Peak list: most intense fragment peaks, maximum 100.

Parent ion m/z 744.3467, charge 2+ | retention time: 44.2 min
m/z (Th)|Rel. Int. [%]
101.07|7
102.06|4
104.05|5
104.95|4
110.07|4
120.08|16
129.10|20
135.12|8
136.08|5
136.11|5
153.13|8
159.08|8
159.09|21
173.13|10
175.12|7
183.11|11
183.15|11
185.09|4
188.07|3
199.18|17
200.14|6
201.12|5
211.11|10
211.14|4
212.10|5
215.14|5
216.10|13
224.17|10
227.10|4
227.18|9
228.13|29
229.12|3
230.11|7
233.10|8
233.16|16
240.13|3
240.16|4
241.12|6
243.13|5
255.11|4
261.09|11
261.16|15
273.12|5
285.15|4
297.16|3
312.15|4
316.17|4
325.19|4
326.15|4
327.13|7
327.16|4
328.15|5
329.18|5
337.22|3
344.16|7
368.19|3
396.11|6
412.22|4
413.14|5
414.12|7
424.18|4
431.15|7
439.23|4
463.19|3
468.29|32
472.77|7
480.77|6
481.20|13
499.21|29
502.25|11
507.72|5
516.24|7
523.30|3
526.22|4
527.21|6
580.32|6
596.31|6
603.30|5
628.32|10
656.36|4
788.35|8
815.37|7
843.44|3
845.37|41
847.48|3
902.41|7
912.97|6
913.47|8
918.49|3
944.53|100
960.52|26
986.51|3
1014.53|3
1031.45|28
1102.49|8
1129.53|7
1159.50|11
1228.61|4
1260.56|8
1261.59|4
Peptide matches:
1. LNTGAWGC(cam)C(cam)PFAK(+6) (very strong, 99%)
Molecular formula: C59[13C]6H96N18O18S2
Intensity explained: 35%
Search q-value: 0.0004
Protein match: Progranulin (Grn, P28798)
Protein's organism: Mus musculus
Peak labels: 120.08: F immonium, 135.12: y1-H2O, 136.11: y1-NH3, 153.13: y1, 159.09: W immonium, 200.14: a2, 211.11: b2-NH3, 212.10: internal-TGA-H2O, 224.17: y2, 228.13: b2, 230.11: internal-TGA, 255.11: internal-NTG-H2O, 273.12: internal-NTG, 312.15: b3-NH3, 316.17: internal-PFA, 329.18: b3, 344.16: internal-NTGA, 368.19: b4-H2O, 439.23: b5-H2O, 468.29: y4, 507.72: y8-NH3²⁺, 628.32: y5, 788.35: y6, 845.37: y7, 1031.45: y8, 1102.49: y9, 1159.50: y10, 1260.56: y11

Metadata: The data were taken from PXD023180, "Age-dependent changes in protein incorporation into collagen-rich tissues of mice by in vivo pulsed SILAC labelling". Species: Mus musculus. Experimental condition: treatment: pulsed SILAC heavy lysine diet. Proteins were cut into peptides with trypsin. Fragmentation was done with HCD.